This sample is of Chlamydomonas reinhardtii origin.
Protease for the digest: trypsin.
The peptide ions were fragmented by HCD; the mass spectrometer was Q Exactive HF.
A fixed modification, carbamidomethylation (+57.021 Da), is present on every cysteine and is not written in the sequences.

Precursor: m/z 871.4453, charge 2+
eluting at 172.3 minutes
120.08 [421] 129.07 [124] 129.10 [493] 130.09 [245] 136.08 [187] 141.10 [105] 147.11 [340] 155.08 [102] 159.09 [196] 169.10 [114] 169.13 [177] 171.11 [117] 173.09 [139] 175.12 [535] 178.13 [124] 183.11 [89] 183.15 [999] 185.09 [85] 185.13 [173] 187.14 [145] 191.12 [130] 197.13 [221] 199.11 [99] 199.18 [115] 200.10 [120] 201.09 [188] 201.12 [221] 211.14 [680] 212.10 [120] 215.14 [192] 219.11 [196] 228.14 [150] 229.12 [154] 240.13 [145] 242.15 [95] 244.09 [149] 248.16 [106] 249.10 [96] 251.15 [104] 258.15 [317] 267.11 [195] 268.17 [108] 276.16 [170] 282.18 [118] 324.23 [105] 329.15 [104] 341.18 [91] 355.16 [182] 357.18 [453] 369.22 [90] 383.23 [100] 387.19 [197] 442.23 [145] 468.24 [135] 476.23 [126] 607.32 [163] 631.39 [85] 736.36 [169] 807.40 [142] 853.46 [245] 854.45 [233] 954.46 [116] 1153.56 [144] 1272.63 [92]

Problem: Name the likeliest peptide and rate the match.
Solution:
#1 IDQLHEAFAQLAEEK: very strong

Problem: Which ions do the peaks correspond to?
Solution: 129.10 y1-H2O; 357.18 b3; 120.08 Imm-F; 147.11 y1; 258.15 y2-H2O; 130.09 y1-NH3; 201.12 a2; 387.19 y3-H2O; 276.16 y2; 736.36 b6; 607.32 b5; 229.12 b2; 442.23 internal-QLAE; 1153.56 b10; 807.40 b7; 468.24 y8 2+; 476.23 y4; 954.46 b8; 1272.63 y11

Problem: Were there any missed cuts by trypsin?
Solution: Zero.